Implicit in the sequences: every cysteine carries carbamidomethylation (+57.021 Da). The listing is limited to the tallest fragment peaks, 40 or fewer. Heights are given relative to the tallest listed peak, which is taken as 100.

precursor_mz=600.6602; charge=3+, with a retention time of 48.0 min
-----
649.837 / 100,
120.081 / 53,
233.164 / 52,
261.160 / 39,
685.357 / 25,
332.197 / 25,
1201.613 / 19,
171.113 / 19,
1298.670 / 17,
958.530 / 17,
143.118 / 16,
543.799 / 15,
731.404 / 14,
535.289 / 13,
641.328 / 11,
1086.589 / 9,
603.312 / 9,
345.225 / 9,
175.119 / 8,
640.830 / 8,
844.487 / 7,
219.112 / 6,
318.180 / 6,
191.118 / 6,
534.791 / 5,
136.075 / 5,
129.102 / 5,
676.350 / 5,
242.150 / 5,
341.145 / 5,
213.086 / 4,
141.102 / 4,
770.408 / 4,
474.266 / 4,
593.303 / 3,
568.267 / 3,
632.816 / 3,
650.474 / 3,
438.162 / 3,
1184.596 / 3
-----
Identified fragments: y11(2+) 649.837, F immonium 120.081, a2 233.164, b2 261.160, y12(2+) 685.357, b3 332.197, y10 1201.613, int AV 171.113, y11 1298.670, y8 958.530, int AV-28 143.118, y9(2+) 543.799, y6 731.404, y9-17(2+) 535.289, y11-17(2+) 641.328, y9 1086.589, y5 603.312, y3 345.225, y1 175.119, y11-18(2+) 640.830, y7 844.487, int FA 219.112, int FAV 318.180, int FA-28 191.118, y9-18(2+) 534.791, y12-18(2+) 676.350, int AVA 242.150, int PN(+0.98)Q 341.145, int PN(+0.98) 213.086, y14(2+) 770.408, y4 474.266, y10-17 1184.596
Interpretation: LFAVAPN(+0.98)QNLKEQ(+0.98)GLR [99%]
Elemental formula: C80H130N22O25
Calculated mass: 1798.9577 Da
Bonds covered: 13 of 15
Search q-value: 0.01
From protein: Collagen alpha-2(VI) chain (COL6A2, P12110)
Residues: 187-202
Species: Homo sapiens

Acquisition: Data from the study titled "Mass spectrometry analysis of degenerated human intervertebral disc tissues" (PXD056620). The biological material was derived from Homo sapiens. Degenerated human intervertebral disc tissues from patients undergoing surgery for low back pain were graded histologically as mild or severe degeneration. Label-free proteomics compared protein abundance between the two groups, with matched plasma also analysed. Recorded for this sample: material: intervertebral disc; clinical group: degenerative disc disease. The protease used was trypsin. Note that the data were acquired on Q Exactive HF with HCD fragmentation.